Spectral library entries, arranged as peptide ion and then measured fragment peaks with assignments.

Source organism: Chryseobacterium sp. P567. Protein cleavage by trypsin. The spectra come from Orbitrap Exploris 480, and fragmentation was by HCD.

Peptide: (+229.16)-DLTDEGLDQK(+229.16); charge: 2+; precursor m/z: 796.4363
```text
159.417 → 4.6
175.156 → 5.0
176.159 → 7.7
188.159 → 6.5
202.078 → 33.6
230.170 → 69.6 (cleaved tag)
248.181 → 3.0
273.212 → 3.6
331.216 → 5.6
345.197 → 17.5 (b1)
359.213 → 14.6
376.276 → 50.4 (y1)
430.286 → 4.3 (a2)
458.281 → 7.3 (b2)
474.240 → 37.8
487.307 → 3.7 (y2-17)
489.360 → 16.9
504.334 → 32.1 (y2)
531.260 → 4.0
549.270 → 4.7
559.328 → 4.0 (b3)
590.407 → 18.7
619.362 → 6.1 (y3)
646.288 → 34.4
674.356 → 24.4 (b4)
683.395 → 3.5
703.491 → 9.8
717.869 → 3.1
747.334 → 3.8
773.428 → 3.2
773.923 → 3.4
774.419 → 14.4
775.331 → 10.3
787.427 → 31.8 (prec-18(2+))
789.465 → 10.4 (y5)
803.396 → 8.0 (b5)
817.531 → 9.7
860.418 → 4.3 (b6)
861.377 → 3.3
889.372 → 22.6
918.510 → 11.9 (y6)
928.566 → 4.3
946.577 → 19.3
973.500 → 4.6 (b7)
974.465 → 8.1
1002.457 → 16.0
1033.533 → 5.3 (y7)
1059.481 → 6.0
1085.493 → 7.1
1088.531 → 25.0 (b8)
1103.502 → 13.2
1118.627 → 26.4
1134.582 → 7.7 (y8)
1198.573 → 6.0 (b9-18)
1216.590 → 14.8 (b9)
1233.646 → 8.5
1234.601 → 10.1
1247.663 → 4.7 (y9)
1362.694 → 14.4
1415.709 → 3.8
1416.713 → 17.6
1418.698 → 3.1
1433.732 → 43.1
1434.733 → 100.0
```
Confidence: confident, 99%

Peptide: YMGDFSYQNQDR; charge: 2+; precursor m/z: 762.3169
```text
110.071 → 3.6
120.081 → 17.3 (Imm-F)
136.069 → 2.9
136.076 → 52.3 (Imm-Y)
136.082 → 2.9
136.726 → 2.7
158.092 → 5.9 (y1-17)
174.091 → 4.8
175.119 → 25.5 (y1)
186.088 → 2.3
189.070 → 2.5
202.066 → 4.5
202.078 → 100.0
218.824 → 2.1
219.113 → 64.9
225.158 → 2.1
230.170 → 18.5
235.109 → 2.3
243.108 → 2.3
248.181 → 8.8
267.116 → 45.6 (a2)
290.146 → 3.8 (y2)
292.129 → 3.5
295.111 → 8.7 (b2)
304.097 → 8.9 (internal-MGD)
320.124 → 2.3 (internal-GDF)
343.253 → 2.6
352.134 → 2.9 (b3)
376.275 → 12.0
418.205 → 2.8 (y3)
467.159 → 2.2 (b4)
505.318 → 2.5
515.223 → 4.5 (y4-17)
532.250 → 8.0 (y4)
590.338 → 3.5
632.236 → 2.5
632.345 → 3.8
638.854 → 2.9
647.354 → 2.9
660.305 → 8.9 (y5)
730.867 → 3.5
753.915 → 3.2
754.408 → 3.2
823.365 → 10.1 (y6)
824.370 → 12.4
830.419 → 2.2
858.444 → 2.5
894.381 → 2.1
901.446 → 2.1
910.401 → 16.4 (y7)
911.402 → 21.8
1057.469 → 13.3 (y8)
1058.472 → 21.5
1164.714 → 3.9
1172.495 → 3.5 (y9)
1173.492 → 4.8 (y9 M+1)
1212.503 → 3.7
1213.492 → 4.1
1229.517 → 14.4 (y10)
1230.521 → 45.7
1361.562 → 6.2
1365.737 → 4.3
1366.720 → 4.9
1367.719 → 7.1
```
Confidence: confident, 99%

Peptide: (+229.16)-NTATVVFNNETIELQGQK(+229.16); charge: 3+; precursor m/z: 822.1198
```text
120.081 → 29.6 (Imm-F)
187.144 → 8.2 (internal-TI-28)
202.078 → 10.2
215.139 → 8.9 (internal-TI)
226.082 → 4.5 (internal-NE-18)
229.093 → 7.0 (internal-NN)
230.170 → 27.0 (cleaved tag)
243.134 → 6.3 (internal-IE)
244.093 → 6.7 (internal-NE)
262.119 → 8.2 (internal-FN)
327.130 → 8.3
336.205 → 4.5
344.182 → 4.0 (internal-ETI)
344.213 → 4.3 (b1)
349.705 → 9.4
358.135 → 5.0 (internal-NNE)
358.711 → 4.2
376.162 → 4.4 (internal-FNN)
376.276 → 36.0 (y1)
408.245 → 11.5
424.146 → 6.5
441.173 → 4.4
445.261 → 4.8 (b2)
487.307 → 3.9 (y2-17)
504.334 → 16.8 (y2)
516.297 → 11.6 (b3)
544.328 → 4.2 (y3-17)
554.187 → 4.4
561.355 → 88.4 (y3)
587.310 → 3.9
595.822 → 10.5
599.335 → 10.3 (b4-18)
617.345 → 33.0 (b4)
651.831 → 4.2
660.344 → 11.3
671.400 → 8.5 (y4-18)
672.388 → 19.9 (y4-17)
688.419 → 7.6 (a5)
689.414 → 52.0 (y4)
693.349 → 7.0
698.403 → 12.7 (b5-18)
702.358 → 4.1
716.413 → 76.2 (b5)
787.487 → 4.6 (a6)
790.456 → 10.6
790.958 → 83.7
802.497 → 31.0 (y5)
815.481 → 100.0 (b6)
903.487 → 4.1
913.528 → 5.9 (y6-18)
914.519 → 5.7 (y6-17)
931.540 → 33.5 (y6)
962.549 → 31.7 (b7)
1016.571 → 4.9
1044.624 → 12.3 (y7)
1076.593 → 16.8 (b8)
1145.672 → 11.1 (y8)
1190.636 → 4.9 (b9)
1252.679 → 5.9
1319.678 → 6.2 (b10)
1402.718 → 4.3 (b11-18)
1403.713 → 4.8 (b11-18 M+1)
1420.726 → 3.8 (b11)
1423.785 → 6.7
```
Confidence: confident, 99%

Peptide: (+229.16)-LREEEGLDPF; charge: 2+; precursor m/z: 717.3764
```text
110.071 → 5.7
120.081 → 4.9 (Imm-F)
136.076 → 3.4
156.077 → 2.7
175.119 → 1.8
183.149 → 1.7
185.092 → 3.7 (internal-DP-28)
202.078 → 10.9
213.087 → 2.8 (internal-DP)
227.114 → 2.5
230.170 → 13.5 (cleaved tag)
249.052 → 10.1
263.139 → 27.5 (y2)
298.140 → 1.7
343.254 → 2.3 (b1)
365.227 → 1.6
376.276 → 8.8
378.166 → 2.6 (y3)
379.224 → 2.6
395.158 → 3.7
401.235 → 3.4
429.747 → 3.1
443.745 → 5.0 (b5(2+))
453.209 → 4.0
472.256 → 5.4 (b6(2+))
475.235 → 2.4
476.238 → 3.1
477.322 → 1.7
514.801 → 9.2
528.799 → 4.8 (b7(2+))
537.311 → 4.5
550.319 → 10.9
577.307 → 3.0 (b8-18(2+))
583.378 → 1.4
586.311 → 100.0 (b8(2+))
588.315 → 1.6
589.322 → 1.7
611.372 → 3.9 (b3-17)
614.382 → 1.8
618.336 → 2.0
634.836 → 2.1 (b9(2+))
643.843 → 1.6
682.410 → 2.5
690.368 → 1.7
740.415 → 2.1 (b4-17)
811.448 → 3.7
812.450 → 3.8
869.456 → 2.1 (b5-17)
886.485 → 2.2 (b5)
926.476 → 5.2 (b6-17)
943.504 → 5.0 (b6)
1011.571 → 1.5
1013.488 → 2.2
1014.490 → 4.8
1017.492 → 2.4
1028.594 → 9.3 (a7)
1038.578 → 1.4 (b7-18)
1039.571 → 3.4 (b7-17)
1056.594 → 5.8 (b7)
1099.631 → 4.1
1154.588 → 4.7 (b8-17)
1171.615 → 23.1 (b8)
1275.755 → 2.0
1276.758 → 2.6
```
Confidence: confident, 99%